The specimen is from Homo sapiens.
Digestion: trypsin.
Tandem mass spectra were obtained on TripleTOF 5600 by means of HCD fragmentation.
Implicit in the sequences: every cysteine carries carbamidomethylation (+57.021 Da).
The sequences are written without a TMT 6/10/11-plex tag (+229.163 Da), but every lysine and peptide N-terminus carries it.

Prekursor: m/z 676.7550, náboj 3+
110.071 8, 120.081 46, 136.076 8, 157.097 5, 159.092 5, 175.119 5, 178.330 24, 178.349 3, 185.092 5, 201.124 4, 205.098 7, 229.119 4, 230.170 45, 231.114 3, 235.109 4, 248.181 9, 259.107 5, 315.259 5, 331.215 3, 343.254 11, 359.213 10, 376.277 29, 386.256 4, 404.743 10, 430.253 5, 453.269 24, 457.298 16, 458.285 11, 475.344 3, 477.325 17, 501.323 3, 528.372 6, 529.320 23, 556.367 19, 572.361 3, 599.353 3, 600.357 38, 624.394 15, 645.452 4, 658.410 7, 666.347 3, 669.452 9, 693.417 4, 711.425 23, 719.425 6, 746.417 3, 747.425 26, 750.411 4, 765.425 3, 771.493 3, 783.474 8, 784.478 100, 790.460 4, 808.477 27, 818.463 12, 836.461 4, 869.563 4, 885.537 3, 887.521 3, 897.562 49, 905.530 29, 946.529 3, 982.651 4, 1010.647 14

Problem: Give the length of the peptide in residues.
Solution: Number of residues: 14.

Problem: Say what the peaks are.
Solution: imm F = 120.081 | internal-PS-CO = 157.097 | internal-PS = 185.092 | internal-LD-CO = 201.124 | internal-LD = 229.119 | cleaved tag = 230.170 | internal-SF = 235.109 | a1+ = 315.259 | b1+ = 343.254 | y1+ = 376.277 | y5++ = 404.743 | y6++ = 453.269 | b2+ = 457.298 | y2+ = 477.325 | a3+ = 528.372 | b3+ = 556.367 | y3+ = 624.394 | b4+ = 669.452 | y4-H2O+ = 693.417 | y4+ = 711.425 | b5+ = 784.478 | y5-H2O+ = 790.460 | y5+ = 808.477 | a6+ = 869.563 | y6-H2O+ = 887.521 | b6+ = 897.562 | y6+ = 905.530 | a7+ = 982.651 | b7+ = 1010.647

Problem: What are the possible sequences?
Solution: INVLDLIIPPSFTK - 99%